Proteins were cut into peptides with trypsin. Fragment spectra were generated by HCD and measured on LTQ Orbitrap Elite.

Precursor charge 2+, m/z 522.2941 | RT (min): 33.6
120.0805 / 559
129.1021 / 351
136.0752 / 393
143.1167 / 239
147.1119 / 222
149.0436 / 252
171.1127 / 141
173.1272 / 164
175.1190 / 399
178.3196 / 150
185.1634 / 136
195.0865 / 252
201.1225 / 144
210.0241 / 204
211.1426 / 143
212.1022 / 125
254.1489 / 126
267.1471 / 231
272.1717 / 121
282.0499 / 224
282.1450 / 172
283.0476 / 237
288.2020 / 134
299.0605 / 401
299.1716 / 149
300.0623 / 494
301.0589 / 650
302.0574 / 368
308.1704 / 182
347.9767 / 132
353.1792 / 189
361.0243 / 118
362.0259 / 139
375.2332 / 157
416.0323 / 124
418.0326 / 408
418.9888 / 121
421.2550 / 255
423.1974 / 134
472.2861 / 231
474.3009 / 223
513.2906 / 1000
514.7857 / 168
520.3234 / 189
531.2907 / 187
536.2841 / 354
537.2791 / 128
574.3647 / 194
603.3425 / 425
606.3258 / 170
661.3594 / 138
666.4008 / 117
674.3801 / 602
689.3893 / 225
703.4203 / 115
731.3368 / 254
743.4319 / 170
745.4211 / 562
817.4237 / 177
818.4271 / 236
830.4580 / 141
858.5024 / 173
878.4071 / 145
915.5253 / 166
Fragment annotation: 175.1190 is y1 | 282.1450 is b3-17 | 288.2020 is y2 | 299.1716 is b3 | 353.1792 is b4-17 | 375.2332 is y3 | 474.3009 is y4 | 513.2906 is precursor-18^2 | 603.3425 is y5 | 674.3801 is y6 | 745.4211 is y7 | 858.5024 is y8 | 915.5253 is y9
First choice: QGLAAEVSLR
Estimated confidence: 99%
Mods: none
Precursor error: -3.3 ppm
Intensity explained: 28%
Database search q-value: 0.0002
Neutral mass: 1042.574 Da